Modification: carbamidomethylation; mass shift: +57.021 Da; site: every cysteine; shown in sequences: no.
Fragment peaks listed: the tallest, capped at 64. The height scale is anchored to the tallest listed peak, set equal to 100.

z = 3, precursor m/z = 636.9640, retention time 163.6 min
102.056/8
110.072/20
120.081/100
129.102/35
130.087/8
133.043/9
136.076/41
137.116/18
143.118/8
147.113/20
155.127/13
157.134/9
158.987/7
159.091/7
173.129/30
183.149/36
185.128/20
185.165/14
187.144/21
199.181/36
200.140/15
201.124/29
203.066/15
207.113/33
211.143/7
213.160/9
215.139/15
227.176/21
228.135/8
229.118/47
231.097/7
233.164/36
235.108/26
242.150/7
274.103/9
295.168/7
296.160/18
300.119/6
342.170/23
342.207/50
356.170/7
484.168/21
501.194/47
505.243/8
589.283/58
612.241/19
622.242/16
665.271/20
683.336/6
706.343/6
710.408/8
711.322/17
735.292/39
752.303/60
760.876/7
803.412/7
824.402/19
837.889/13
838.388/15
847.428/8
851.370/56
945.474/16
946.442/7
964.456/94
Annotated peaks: y1 at 147.113, y4 at 505.243, y5 at 665.271, y6 at 752.303, y7 at 851.370, y8 at 964.456, y15++ at 837.889, b2 at 235.108, b7 at 735.292, y1-H2O at 129.102, y1-NH3 at 130.087, y8-H2O at 946.442, a2 at 207.113, SN[Deamidated]P internal at 300.119, PNSSN[Deamidated] internal at 501.194, imm. F at 120.081, imm. C(cam) at 133.043, imm. W at 159.091, y15++ 13C at 838.388
Potential peptides:
- FSPNSSN[Deamidated]PIIVSCGWDK: 0.55
- FSPN[Deamidated]SSNPIIVSCGWDK: 0.40
The fragments leave the site open.
Neutral mass: 1907.870 Da

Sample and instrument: Species sampled: Homo sapiens. Protease used: trypsin. Precursors were fragmented using HCD.